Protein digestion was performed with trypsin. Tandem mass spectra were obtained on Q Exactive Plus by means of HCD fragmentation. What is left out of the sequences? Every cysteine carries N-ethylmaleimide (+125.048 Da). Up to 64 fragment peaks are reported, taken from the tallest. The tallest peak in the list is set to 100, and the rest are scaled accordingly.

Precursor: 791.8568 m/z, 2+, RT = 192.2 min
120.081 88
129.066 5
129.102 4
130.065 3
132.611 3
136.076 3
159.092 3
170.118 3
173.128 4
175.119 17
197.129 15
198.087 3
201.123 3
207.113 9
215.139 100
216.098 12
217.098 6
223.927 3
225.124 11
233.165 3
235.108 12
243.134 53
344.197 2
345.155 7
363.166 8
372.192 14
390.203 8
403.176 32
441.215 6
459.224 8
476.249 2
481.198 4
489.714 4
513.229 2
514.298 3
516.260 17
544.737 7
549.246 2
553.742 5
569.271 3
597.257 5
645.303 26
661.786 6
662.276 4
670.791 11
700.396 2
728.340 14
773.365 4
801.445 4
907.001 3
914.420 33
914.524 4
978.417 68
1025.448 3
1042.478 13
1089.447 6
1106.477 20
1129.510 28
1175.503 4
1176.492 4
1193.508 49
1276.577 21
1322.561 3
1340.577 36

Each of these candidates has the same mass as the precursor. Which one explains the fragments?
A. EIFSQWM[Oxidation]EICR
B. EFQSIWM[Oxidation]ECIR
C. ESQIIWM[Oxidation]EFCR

A, sequence EIFSQWM[Oxidation]EICR. The b and y ion matches total 14 for A, 5 for B and 2 for C.

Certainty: 99%
Matched peaks: {"a2": 215.139, "imm F": 120.081, "y6": 978.417, "b2": 243.134, "y8": 1193.508, "y9": 1340.577, "y6-CH4SO": 914.420, "y2": 403.176, "y8-CH4SO": 1129.510, "y4": 645.303, "y9-CH4SO": 1276.577, "y7": 1106.477, "y1": 175.119, "y3": 516.260, "b3-H2O": 372.192, "y5-CH4SO": 728.340, "y7-CH4SO": 1042.478, "int SQ": 216.098, "int FS": 235.108, "y9^2": 670.791, "b2-H2O": 225.124, "int FS-CO": 207.113, "int FSQ": 363.166, "b3": 390.203, "b4-H2O": 459.224, "y7-H2O^2": 544.737, "int FSQ-H2O": 345.155, "y7-NH3": 1089.447, "int FS-H2O": 217.098, "y9-H2O^2": 661.786, "y8^2": 597.257, "y7^2": 553.742, "y8-NH3": 1176.492, "b6-H2O": 773.365, "y6^2": 489.714, "y9-NH3^2": 662.276, "y8-H2O": 1175.503, "y6-NH3^2": 481.198, "int SQ-H2O": 198.087, "imm W": 159.092, "y9-H2O": 1322.561, "int IFSQ": 476.249, "int FSQW": 549.246}